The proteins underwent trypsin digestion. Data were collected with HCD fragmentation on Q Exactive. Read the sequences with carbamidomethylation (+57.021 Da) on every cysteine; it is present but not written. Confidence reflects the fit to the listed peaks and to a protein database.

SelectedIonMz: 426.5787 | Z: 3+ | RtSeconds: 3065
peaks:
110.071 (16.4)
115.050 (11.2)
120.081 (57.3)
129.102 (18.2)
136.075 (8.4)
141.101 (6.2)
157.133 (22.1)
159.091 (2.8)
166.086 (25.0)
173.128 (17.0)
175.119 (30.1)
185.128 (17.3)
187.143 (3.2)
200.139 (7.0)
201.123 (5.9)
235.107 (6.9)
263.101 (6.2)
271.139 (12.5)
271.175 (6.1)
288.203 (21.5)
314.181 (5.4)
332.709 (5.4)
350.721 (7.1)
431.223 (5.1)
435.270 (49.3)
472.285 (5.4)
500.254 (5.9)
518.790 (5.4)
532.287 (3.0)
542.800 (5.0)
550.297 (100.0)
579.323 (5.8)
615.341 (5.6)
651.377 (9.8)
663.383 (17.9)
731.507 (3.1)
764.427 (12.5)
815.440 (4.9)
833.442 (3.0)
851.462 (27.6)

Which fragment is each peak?
175.12 -> y1, 288.20 -> y2, 435.27 -> y3, 550.30 -> y4, 663.38 -> y5, 764.43 -> y6, 851.46 -> y7, 185.13 -> b2, 615.34 -> b5, 271.18 -> y2-NH3, 532.29 -> y4-H2O, 833.44 -> y7-H2O, 157.13 -> a2, 235.11 -> DF-CO internal, 263.10 -> DF internal, 314.18 -> AK[+114.0429] internal, 431.22 -> K[+114.0429]ST internal, 120.08 -> Imm-F

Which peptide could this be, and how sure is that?
IAK[+114.0429]STLDFIR - 0.99

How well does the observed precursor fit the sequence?
+0.3 ppm, based on a calculated m/z of 426.5786.